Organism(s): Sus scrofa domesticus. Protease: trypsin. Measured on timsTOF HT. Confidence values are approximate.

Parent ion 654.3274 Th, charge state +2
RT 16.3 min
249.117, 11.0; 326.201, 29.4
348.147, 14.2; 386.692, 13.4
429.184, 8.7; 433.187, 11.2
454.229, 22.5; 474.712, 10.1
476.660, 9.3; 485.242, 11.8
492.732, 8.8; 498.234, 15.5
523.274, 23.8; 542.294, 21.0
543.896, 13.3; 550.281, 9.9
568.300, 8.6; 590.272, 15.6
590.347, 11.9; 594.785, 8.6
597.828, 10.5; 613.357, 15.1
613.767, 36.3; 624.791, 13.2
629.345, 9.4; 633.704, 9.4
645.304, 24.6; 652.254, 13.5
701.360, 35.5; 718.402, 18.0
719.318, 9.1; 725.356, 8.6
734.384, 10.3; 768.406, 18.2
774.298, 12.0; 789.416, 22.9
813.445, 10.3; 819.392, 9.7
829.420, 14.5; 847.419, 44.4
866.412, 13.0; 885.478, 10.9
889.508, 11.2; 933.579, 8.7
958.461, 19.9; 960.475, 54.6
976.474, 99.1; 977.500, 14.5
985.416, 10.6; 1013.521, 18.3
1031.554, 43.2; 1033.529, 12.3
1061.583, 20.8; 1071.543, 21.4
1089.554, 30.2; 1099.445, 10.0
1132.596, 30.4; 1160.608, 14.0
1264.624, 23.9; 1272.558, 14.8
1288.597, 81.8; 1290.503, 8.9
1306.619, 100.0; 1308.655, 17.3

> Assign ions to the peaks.
590.272 (y7) | 719.318 (y8) | 847.419 (y9) | 1031.554 (y11) | 976.474 (b10) | 1089.554 (b11) | 1160.608 (b12) | 829.420 (y9-H2O) | 1013.521 (y11-H2O) | 701.360 (b6-NH3) | 958.461 (b10-H2O) | 1071.543 (b11-H2O) | 1132.596 (a12)

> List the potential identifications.
FEALKEGGGSLAE [almost certain]

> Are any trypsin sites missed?
Missed cleavage count: 1; located after K5.